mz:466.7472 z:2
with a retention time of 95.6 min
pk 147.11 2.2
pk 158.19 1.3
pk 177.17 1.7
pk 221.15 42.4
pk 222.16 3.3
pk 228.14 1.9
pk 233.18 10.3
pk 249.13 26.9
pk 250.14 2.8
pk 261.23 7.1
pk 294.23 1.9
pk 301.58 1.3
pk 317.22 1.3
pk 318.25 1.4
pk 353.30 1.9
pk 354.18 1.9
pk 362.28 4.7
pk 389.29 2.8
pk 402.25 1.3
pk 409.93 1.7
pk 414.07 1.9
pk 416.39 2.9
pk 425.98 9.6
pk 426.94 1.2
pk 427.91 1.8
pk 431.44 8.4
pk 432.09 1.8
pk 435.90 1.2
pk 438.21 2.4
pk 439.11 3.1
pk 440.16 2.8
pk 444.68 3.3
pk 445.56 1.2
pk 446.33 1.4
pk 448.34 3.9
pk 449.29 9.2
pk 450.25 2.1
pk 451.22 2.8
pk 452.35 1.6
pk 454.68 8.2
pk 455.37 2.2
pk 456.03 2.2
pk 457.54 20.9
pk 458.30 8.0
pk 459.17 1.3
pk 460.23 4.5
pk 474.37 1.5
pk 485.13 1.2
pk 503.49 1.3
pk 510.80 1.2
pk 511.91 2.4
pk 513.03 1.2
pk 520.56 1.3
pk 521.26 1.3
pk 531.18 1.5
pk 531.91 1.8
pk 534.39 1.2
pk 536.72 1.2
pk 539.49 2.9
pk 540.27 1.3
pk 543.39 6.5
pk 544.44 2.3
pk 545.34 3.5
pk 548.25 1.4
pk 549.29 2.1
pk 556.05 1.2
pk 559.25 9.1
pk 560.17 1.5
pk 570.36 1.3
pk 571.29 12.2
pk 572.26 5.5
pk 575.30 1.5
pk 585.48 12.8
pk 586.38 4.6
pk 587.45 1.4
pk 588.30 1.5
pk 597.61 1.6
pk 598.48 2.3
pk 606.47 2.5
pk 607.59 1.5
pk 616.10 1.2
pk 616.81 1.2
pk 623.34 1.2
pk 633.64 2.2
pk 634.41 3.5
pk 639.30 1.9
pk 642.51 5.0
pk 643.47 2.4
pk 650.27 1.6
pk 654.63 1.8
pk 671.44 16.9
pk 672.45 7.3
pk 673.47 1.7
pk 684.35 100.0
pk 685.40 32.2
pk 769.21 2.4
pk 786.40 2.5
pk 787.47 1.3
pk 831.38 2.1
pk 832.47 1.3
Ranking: {"TFLNYFK": "almost certain, 99%"}
Formula: C47H65N9O11 | Mass error: -0.5 ppm | Matched intensity: 49% | Bonds covered: 4 of 6 | Neutral mass: 931.480 Da
Identified fragments:
| m/z | ion |
|---|---|
| 147.11 | y1 |
| 221.15 | a2 |
| 249.13 | b2 |
| 362.28 | b3 |
| 457.54 | prec-H2O 2+ |
| 571.29 | y4 |
| 572.26 | y4 isotope |
| 684.35 | y5 |
| 685.40 | y5 isotope |
| 786.40 | b6 |
| 787.47 | b6 isotope |
| 831.38 | y6 |
| 832.47 | y6 isotope |

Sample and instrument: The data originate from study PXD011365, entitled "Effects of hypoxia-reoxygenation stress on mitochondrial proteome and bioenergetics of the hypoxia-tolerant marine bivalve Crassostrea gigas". Origin (species): Magallana gigas. Experimental condition: material: gill mitochondria; extract: phosphoprotein-enriched mitochondrial proteins. The sample was digested using trypsin. Method used for fragmentation: CID. Fragment m/z values are accurate only to about 0.5.